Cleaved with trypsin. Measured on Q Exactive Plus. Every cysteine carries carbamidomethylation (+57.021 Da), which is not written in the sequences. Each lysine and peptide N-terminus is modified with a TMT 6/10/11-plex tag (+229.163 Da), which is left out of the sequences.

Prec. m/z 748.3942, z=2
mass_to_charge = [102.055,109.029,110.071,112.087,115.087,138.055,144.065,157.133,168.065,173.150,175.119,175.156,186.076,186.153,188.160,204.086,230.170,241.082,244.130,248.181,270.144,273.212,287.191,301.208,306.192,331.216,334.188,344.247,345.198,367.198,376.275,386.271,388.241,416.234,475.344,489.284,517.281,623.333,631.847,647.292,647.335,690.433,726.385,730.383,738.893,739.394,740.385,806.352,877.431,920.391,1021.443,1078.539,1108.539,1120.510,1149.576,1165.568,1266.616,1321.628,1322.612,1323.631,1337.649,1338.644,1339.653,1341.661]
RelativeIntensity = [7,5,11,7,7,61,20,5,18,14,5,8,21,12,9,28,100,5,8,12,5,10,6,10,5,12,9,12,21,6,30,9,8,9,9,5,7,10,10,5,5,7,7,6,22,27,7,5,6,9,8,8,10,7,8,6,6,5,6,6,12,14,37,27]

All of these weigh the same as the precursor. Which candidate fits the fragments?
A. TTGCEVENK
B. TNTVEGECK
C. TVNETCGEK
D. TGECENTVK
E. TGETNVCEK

Candidate D: TGECENTVK. Matches (b and y ions) = 6 for A, 4 for B, 4 for C, 12 for D and 7 for E.

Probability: 0.99
Fragment annotation:
376.28  y1
475.34  y2
690.43  y4
1108.54  y7
1165.57  y8
331.22  b1
388.24  b2
517.28  b3
806.35  b5
920.39  b6
1021.44  b7
1120.51  b8
489.28  a3
739.39  precursor-18(2+)
102.06  E immonium
230.17  intact tag